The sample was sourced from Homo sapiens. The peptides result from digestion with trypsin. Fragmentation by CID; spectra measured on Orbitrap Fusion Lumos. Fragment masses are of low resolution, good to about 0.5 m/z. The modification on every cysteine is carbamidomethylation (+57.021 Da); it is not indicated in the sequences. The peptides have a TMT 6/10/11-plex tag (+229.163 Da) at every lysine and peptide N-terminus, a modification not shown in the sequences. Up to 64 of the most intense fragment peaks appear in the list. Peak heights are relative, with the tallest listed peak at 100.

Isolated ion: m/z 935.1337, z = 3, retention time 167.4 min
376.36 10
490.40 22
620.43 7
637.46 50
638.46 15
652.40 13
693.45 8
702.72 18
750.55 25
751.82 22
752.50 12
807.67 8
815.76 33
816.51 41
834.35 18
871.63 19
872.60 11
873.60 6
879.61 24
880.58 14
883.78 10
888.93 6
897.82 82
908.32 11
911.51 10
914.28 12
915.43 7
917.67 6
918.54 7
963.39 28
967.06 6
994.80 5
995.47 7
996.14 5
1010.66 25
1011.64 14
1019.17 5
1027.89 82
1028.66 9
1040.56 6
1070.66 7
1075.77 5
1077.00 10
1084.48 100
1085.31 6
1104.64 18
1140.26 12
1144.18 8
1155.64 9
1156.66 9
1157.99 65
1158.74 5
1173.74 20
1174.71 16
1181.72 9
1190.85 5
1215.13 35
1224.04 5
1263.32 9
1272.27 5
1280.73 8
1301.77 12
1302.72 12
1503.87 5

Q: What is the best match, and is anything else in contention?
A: HDAVYGPADTM(ox)VQYMELFNK (99%)

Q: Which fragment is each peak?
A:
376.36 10 y1
490.40 22 y2
620.43 7 ?
637.46 50 y3
638.46 15 y3 isotope
652.40 13 b4
693.45 8 b11-H2O 2+
702.72 18 b11 2+
750.55 25 y4
751.82 22 b12 2+
752.50 12 ?
807.67 8 ?
815.76 33 b13 2+
816.51 41 ?
834.35 18 ?
871.63 19 ?
872.60 11 ?
873.60 6 ?
879.61 24 y5
880.58 14 y5 isotope
883.78 10 ?
888.93 6 ?
897.82 82 b14 2+
908.32 11 ?
911.51 10 ?
914.28 12 ?
915.43 7 ?
917.67 6 ?
918.54 7 ?
963.39 28 b15 2+
967.06 6 ?
994.80 5 ?
995.47 7 ?
996.14 5 ?
1010.66 25 y6
1011.64 14 y6 isotope
1019.17 5 ?
1027.89 82 b16 2+
1028.66 9 ?
1040.56 6 b8
1070.66 7 ?
1075.77 5 ?
1077.00 10 y16 2+
1084.48 100 b17 2+
1085.31 6 ?
1104.64 18 ?
1140.26 12 ?
1144.18 8 ?
1155.64 9 b9
1156.66 9 ?
1157.99 65 b18 2+
1158.74 5 ?
1173.74 20 y7
1174.71 16 y7 isotope
1181.72 9 ?
1190.85 5 ?
1215.13 35 ?
1224.04 5 ?
1263.32 9 ?
1272.27 5 ?
1280.73 8 ?
1301.77 12 y8
1302.72 12 y8 isotope
1503.87 5 ?

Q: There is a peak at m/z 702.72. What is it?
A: The peak at m/z 702.72 is b11 2+: the first 11 residues (HDAVYGPADTM), charge 2+.

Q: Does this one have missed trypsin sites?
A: There are none.

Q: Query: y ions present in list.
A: y1, y2, y3, y4, y5, y6, y7, y8 and y16.